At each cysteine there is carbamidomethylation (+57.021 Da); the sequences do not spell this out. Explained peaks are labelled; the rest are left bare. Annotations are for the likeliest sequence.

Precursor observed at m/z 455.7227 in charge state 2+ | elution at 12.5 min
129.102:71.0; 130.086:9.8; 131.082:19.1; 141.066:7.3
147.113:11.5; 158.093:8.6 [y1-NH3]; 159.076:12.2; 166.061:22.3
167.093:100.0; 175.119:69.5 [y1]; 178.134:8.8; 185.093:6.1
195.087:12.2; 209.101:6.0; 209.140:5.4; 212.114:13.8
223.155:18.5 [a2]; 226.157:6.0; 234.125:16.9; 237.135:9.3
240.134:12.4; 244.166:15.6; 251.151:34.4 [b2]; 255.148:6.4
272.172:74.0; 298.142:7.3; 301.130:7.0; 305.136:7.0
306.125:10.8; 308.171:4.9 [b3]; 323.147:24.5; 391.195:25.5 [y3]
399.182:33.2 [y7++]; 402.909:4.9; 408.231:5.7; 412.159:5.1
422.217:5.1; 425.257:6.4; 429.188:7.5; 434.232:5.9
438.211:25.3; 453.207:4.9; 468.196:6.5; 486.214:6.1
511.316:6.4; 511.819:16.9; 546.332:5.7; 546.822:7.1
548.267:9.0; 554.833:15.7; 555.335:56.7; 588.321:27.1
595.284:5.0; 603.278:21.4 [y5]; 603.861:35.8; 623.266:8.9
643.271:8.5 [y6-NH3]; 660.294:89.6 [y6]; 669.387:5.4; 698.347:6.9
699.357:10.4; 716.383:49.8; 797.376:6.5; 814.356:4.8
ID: LHGPDSER (99%)
Mods: none
Molecular formula: C37H59N13O14
Calculated mass: 909.4304 Da
Bonds covered: 5 of 7
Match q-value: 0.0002
Protein: Protein kinase C and casein kinase II substrate protein 3 (Pacsin3, Q99JB8)
Precursor neutral mass: 909.431 Da
Residues whose order the peaks leave open: P4-D5, S6-E7

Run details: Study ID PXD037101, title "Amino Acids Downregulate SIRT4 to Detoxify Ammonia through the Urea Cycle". The sample originates from Mus musculus. Experimental condition: material: liver; extract: carbamyl-lysine peptide immunoenrichment. Peptides were generated by digestion with trypsin. Instrument used: Orbitrap Fusion Lumos. Fragmentation used: HCD.